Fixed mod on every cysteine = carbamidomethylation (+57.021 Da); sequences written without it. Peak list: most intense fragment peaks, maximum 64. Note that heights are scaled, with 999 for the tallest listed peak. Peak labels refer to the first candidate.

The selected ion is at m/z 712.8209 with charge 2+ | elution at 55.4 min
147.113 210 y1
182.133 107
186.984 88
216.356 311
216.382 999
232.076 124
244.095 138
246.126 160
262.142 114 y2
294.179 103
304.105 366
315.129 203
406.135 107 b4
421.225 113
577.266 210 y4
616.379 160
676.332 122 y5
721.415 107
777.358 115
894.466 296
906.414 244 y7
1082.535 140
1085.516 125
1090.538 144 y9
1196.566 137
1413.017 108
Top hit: SSCALETVWEDK, 99%
Formula: C60H93N15O23S
Cleavages seen: 7 of 11
Protein: Elongation factor 1-delta (eef1d, L7R4Y6)
Organism: Bos taurus
Observed mass: 1423.627 Da

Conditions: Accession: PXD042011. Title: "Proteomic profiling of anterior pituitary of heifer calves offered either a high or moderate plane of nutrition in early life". Species: Bos taurus. The sample: material: anterior pituitary; time: 21 weeks of age. The digesting enzyme was trypsin. The peptide ions were fragmented by HCD; the mass spectrometer was Q Exactive HF.